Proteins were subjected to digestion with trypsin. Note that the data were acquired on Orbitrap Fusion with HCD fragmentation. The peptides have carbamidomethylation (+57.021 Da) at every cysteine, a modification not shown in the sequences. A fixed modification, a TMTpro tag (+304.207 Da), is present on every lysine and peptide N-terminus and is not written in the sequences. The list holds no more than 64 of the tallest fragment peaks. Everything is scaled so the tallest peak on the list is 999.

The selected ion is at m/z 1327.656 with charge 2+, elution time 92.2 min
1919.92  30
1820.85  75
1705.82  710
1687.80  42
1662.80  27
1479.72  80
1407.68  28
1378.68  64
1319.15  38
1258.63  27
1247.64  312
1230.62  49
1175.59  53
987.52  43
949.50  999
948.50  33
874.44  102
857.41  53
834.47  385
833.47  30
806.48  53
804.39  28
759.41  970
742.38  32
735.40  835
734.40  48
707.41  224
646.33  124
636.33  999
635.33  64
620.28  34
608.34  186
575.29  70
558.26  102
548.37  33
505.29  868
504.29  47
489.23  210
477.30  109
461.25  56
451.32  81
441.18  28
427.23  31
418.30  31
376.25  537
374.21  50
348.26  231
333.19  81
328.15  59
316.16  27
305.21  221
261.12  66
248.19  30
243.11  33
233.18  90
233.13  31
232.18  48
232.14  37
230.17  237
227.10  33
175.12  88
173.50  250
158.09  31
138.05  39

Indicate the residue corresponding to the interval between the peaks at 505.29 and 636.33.
Taking the difference yields 131.04, in agreement with methionine (M), residue mass 131.04.

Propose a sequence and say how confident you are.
{"AEMVVDPETMPYLDIANQTGR": "confident, 99%"}

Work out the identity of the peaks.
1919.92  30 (y17)
1820.85  75 (y16)
1705.82  710 (y15)
1687.80  42 (y15-H2O)
1662.80  27 (?)
1479.72  80 (y13)
1407.68  28 (b10)
1378.68  64 (y12)
1319.15  38 (precursor-NH3++)
1258.63  27 (b9-H2O)
1247.64  312 (y11)
1230.62  49 (y11-NH3)
1175.59  53 (b8)
987.52  43 (y9)
949.50  999 (b6)
948.50  33 (?)
874.44  102 (y8)
857.41  53 (y8-NH3)
834.47  385 (b5)
833.47  30 (?)
806.48  53 (a5)
804.39  28 (?)
759.41  970 (y7)
742.38  32 (y7-NH3)
735.40  835 (b4)
734.40  48 (?)
707.41  224 (a4)
646.33  124 (y6)
636.33  999 (b3)
635.33  64 (?)
620.28  34 (?)
608.34  186 (a3)
575.29  70 (y5)
558.26  102 (y5-NH3)
548.37  33 (?)
505.29  868 (b2)
504.29  47 (?)
489.23  210 (internal PYLD)
477.30  109 (a2)
461.25  56 (y4)
451.32  81 (?)
441.18  28 (?)
427.23  31 (internal IANQ)
418.30  31 (?)
376.25  537 (b1)
374.21  50 (internal PYL)
348.26  231 (a1)
333.19  81 (y3)
328.15  59 (internal PET)
316.16  27 (y3-NH3)
305.21  221 (cleaved tag)
261.12  66 (internal PY)
248.19  30 (?)
243.11  33 (internal NQ)
233.18  90 (?)
233.13  31 (internal PY-CO)
232.18  48 (?)
232.14  37 (y2)
230.17  237 (?)
227.10  33 (internal PE)
175.12  88 (y1)
173.50  250 (?)
158.09  31 (y1-NH3)
138.05  39 (?)